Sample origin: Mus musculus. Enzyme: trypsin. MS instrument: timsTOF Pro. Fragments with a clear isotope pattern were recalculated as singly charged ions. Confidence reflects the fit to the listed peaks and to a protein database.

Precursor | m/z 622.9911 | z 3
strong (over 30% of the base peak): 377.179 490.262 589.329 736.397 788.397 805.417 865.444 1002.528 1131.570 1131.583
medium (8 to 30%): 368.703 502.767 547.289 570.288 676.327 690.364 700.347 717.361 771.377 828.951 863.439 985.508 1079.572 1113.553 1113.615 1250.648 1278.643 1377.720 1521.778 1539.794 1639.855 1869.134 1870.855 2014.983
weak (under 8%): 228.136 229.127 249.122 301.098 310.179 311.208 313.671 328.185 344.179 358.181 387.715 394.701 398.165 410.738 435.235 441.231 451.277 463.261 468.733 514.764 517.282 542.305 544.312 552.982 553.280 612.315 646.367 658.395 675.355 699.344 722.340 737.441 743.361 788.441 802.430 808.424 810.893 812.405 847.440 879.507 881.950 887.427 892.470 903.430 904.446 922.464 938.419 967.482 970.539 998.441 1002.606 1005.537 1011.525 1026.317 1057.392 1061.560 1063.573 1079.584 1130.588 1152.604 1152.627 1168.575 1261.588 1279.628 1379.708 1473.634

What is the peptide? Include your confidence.
EVVQNFAK[hydroxyisobutyryl]EFVISDR, highly likely, 90%

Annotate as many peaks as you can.
228.14 int(VQ); 310.18 b3-18; 328.19 b3; 344.18 int(K[hydroxyisobutyryl]E); 368.70 y6^2; 377.18 y3; 490.26 y4; 547.29 int(NFAK[hydroxyisobutyryl]); 570.29 b5; 589.33 y5; 699.34 b6-18; 717.36 b6; 736.40 y6; 771.38 b7-17; 788.40 b7; 847.44 y7-18; 865.44 y7; 985.51 b8-17; 1002.53 b8; 1061.56 y8-18; 1079.57 y8; 1113.55 b9-18; 1131.57 b9; 1250.65 a10; 1261.59 b10-17; 1278.64 b10; 1377.72 b11; 1521.78 y12-18; 1539.79 y12

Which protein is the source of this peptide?
Coactosin-like protein (Cotl1, Q9CQI6), residues 103 to 117.